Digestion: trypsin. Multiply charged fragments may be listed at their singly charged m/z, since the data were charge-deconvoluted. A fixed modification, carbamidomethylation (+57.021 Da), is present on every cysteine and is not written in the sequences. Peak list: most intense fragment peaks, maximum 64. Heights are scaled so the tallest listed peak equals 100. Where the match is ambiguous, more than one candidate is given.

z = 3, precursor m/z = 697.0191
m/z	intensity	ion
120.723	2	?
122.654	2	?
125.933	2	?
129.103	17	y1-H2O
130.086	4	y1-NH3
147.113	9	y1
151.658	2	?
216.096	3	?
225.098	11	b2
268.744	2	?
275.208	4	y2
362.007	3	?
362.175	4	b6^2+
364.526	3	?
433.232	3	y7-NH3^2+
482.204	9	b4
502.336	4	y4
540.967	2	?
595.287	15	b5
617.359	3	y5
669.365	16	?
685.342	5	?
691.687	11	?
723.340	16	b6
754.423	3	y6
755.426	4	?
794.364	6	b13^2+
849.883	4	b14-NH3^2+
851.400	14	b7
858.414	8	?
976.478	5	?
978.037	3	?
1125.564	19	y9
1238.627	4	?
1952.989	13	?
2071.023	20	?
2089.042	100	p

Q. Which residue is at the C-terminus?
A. K = lysine.

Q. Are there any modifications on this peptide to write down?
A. No.

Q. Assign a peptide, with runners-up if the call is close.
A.
#1 HSQELQQLNEQHDQVKK, confident